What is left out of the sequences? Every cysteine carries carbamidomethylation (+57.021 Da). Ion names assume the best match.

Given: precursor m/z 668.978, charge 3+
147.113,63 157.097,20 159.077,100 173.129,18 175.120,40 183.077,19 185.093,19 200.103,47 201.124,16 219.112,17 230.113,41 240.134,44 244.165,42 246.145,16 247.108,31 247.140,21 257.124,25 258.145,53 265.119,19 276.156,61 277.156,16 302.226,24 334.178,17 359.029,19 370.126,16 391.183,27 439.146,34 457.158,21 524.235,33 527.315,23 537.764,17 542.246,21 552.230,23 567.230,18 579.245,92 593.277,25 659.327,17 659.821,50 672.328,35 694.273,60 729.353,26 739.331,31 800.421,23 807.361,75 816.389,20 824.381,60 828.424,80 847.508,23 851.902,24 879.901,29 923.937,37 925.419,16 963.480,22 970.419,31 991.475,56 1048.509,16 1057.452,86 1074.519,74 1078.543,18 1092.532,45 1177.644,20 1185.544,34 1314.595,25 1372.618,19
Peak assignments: 147.113 -> y1 +K, 276.156 -> y2 +E, 391.183 -> y3 +D, 579.245 -> y5 +GM, 694.273 -> y6 +N[+0.9840], 807.361 -> y7 +L, 970.419 -> y8 +Y, 1057.452 -> y9 +S, 1185.544 -> y10 +K, 593.277 -> y10 2+, 1314.595 -> y11 +E, 739.331 -> y12 2+ +Y, 824.381 -> y14 2+ +GL, 923.937 -> y16 2+ +AQ, 159.077 -> b2 +SA, 230.113 -> b3 +A, 258.145 -> y2-H2O, 879.901 -> y15-NH3 2+, 200.103 -> AQ internal, 257.124 -> AQG internal, 277.156 -> LY internal, 334.178 -> GLY internal
Interpretation: SAAQGLYEKSYLN[+0.9840]GMDEK
Posterior probability: 99%
Formula: C86H133N21O32S; Monoisotopic mass: 2003.9146 Da; Intensity explained: 47%; Bond coverage: 14 of 17; Observed mass: 2003.912 Da; Order taken from the database: S1-A2, G5-L6, G14-M15

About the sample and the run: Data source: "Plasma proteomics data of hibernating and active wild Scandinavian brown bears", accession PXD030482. The sample originates from Ursus arctos arctos. The enzyme used for digestion was trypsin. Run on Q Exactive HF, fragmented with HCD.